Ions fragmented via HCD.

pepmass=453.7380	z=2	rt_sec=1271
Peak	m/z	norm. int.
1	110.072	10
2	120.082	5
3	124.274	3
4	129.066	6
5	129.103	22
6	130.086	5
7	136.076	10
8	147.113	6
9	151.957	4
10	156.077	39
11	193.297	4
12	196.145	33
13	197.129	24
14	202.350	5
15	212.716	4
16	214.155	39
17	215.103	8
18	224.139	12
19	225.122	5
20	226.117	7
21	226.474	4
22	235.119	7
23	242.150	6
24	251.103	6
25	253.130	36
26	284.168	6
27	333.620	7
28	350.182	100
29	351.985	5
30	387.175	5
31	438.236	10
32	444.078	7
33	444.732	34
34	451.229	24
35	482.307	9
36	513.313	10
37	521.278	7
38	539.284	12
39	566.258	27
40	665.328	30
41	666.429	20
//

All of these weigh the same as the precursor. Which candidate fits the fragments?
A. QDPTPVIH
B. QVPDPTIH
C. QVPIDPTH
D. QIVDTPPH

D; QIVDTPPH. Match counts for b and y ions: 1 for A, 1 for B, 1 for C and 8 for D.

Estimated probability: 99%
Assigned peaks: 110.072 immonium H | 156.077 y1 | 214.155 a2 | 215.103 internal-VD | 224.139 b2-18 | 225.122 b2-17 | 226.117 y4^2 | 235.119 y2-18 | 242.150 b2 | 253.130 y2 | 350.182 y3 | 438.236 b4-18 | 444.732 p-18^2 | 451.229 y4 | 539.284 b5-18 | 566.258 y5 | 665.328 y6